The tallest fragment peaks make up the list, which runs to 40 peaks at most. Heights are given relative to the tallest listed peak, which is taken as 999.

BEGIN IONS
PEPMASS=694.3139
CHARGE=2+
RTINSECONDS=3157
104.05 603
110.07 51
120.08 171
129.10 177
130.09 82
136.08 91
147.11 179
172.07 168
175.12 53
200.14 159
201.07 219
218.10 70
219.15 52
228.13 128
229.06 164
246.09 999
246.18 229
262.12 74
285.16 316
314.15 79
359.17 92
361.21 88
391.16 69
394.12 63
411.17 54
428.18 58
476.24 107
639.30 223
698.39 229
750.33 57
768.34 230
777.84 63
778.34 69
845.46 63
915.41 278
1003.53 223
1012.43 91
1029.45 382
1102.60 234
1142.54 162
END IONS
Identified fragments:
y1+: 147.11
y2+: 246.18
y3+: 361.21
y4+: 476.24
y5+: 639.30
y6+: 768.34
y7+: 915.41
y8+: 1029.45
y9+: 1142.54
b2+: 246.09
b3+: 359.17
y1-H2O+: 129.10
y1-NH3+: 130.09
y6-H2O+: 750.33
y8-NH3+: 1012.43
b2-NH3+: 229.06
a2+: 218.10
internal NI-CO: 200.14
internal NI: 228.13
internal NF: 262.12
internal NFE: 391.16
internal YDD: 394.12
immonium M: 104.05
immonium F: 120.08
immonium Y: 136.08
Peptide: MNINFEYDDVK (confidence 0.99)
Modifications: none
Chemical formula: C61H90N14O21S
Calculated monoisotopic mass: 1386.6126 Da
Error: +0.5 ppm
Explained intensity: 72%
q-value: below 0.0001
Neutral mass: 1386.613 Da
Order taken from the database: M1-N2

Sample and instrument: The sample comes from Maribacter sp. MAR_2009_72. Sample conditions: strain: MAR_2009_72 (DSM 29384); material: cells; medium: HaHa_100V with 0.3 g/L casamino acids; treatment: galactose; dose: 2 g/L; time: harvest at OD600 0.25. The peptides result from digestion with trypsin. Instrument: Q Exactive HF; fragmentation: HCD.